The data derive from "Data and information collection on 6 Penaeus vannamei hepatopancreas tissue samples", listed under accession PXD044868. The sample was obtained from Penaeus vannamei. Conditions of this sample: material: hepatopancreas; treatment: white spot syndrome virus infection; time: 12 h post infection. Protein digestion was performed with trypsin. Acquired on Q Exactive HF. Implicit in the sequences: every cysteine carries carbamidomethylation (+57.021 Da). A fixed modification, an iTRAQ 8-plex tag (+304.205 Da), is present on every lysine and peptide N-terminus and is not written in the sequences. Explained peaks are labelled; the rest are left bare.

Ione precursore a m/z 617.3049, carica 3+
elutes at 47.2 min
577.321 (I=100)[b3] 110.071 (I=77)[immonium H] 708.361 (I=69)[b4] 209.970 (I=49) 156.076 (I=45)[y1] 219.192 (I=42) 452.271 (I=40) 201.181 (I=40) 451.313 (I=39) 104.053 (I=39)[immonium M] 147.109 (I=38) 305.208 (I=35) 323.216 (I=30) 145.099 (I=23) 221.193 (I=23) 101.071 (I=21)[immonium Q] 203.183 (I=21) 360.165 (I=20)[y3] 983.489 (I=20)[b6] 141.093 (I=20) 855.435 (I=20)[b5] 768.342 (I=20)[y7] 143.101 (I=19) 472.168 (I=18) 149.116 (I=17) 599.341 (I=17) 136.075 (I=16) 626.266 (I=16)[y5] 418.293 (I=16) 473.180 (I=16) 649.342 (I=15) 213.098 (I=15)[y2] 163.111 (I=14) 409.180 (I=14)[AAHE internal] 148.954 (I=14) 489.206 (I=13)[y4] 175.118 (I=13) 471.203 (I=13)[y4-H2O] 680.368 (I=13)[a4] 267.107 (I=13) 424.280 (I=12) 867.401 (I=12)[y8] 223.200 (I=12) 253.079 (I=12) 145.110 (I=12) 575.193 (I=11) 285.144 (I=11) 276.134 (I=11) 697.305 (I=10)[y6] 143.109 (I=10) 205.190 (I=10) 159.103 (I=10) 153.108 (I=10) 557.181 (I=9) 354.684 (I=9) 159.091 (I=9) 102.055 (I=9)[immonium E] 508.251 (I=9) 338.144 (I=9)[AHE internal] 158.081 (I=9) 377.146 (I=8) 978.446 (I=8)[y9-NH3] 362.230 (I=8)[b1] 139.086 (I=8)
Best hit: GTNMFQVAAHEFGH 0.99
Molecular formula: C75[13C]7H120N23[15N]O23S
Backbone bonds with an ion: 12 of 13
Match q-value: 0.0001
Species: Penaeus vannamei
Neutral mass: 1848.893 Da
Specificity: one end was not made by the enzyme
Order not shown by the fragments: T2-N3